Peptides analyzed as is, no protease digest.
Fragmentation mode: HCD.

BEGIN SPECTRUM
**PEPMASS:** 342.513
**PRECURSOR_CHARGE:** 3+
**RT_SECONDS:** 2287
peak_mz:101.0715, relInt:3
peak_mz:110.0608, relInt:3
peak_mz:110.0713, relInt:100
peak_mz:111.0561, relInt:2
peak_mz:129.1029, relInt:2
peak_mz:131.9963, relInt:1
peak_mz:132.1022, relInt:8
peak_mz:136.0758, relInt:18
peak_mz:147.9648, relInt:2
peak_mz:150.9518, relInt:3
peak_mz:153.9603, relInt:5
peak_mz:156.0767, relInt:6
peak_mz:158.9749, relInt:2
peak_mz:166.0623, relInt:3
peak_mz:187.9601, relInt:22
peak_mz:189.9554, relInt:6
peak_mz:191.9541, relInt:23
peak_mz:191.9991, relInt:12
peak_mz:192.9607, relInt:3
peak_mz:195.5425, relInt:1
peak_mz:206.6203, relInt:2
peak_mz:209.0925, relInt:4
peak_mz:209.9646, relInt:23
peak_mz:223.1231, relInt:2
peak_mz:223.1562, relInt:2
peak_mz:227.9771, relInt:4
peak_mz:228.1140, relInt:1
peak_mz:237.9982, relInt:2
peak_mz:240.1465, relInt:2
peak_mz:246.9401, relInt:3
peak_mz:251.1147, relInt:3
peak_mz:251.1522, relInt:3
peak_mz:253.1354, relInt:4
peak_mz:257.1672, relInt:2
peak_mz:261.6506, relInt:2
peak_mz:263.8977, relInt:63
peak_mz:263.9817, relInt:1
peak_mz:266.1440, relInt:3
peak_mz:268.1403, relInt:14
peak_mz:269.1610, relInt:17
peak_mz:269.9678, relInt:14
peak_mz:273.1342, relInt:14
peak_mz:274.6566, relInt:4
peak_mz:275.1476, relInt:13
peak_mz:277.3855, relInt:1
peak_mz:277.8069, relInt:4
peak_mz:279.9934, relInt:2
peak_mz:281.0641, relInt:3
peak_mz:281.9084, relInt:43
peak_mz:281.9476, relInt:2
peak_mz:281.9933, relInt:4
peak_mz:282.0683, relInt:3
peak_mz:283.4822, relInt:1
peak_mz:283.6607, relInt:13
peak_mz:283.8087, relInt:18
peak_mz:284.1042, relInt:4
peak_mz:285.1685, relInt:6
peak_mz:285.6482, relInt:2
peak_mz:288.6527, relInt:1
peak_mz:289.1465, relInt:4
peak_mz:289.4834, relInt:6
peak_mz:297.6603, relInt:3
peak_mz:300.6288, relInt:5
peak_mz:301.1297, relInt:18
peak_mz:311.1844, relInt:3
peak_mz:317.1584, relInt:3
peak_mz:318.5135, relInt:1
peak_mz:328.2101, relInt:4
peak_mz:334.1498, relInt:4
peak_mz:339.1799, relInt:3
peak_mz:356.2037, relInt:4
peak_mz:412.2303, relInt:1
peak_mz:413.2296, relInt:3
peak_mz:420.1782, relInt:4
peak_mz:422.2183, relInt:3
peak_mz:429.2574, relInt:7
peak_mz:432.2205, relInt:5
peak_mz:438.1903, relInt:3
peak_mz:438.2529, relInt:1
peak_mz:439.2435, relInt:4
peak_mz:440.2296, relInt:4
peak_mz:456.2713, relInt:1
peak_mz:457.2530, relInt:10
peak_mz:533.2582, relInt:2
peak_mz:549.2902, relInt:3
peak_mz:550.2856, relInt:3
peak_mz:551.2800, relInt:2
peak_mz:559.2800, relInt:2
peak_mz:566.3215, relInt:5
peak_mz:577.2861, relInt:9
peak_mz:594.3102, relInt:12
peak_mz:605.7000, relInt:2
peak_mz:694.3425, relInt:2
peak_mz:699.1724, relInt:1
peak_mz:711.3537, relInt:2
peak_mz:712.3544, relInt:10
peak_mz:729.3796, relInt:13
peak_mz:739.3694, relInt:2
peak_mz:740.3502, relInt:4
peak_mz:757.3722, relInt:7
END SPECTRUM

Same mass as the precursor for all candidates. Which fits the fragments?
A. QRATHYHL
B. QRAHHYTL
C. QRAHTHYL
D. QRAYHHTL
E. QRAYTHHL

A fits best. b and y ions matched to peaks: 9 for A, 3 for B, 6 for C, 3 for D and 5 for E.

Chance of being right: 0.99
Fragment ions: 132.10: y1; 269.16: y2; 432.22: y3; 285.17: b2; 356.20: b3; 457.25: b4; 594.31: b5; 297.66: b5^2+; 757.37: b6; 251.15: y2-H2O; 268.14: b2-NH3; 339.18: b3-NH3; 439.24: b4-H2O; 440.23: b4-NH3; 577.29: b5-NH3; 288.65: b5-H2O^2+; 289.15: b5-NH3^2+; 739.37: b6-H2O; 740.35: b6-NH3; 101.07: a1; 328.21: a3; 429.26: a4; 729.38: a6; 438.19: internal-HYH; 110.07: H immonium; 136.08: Y immonium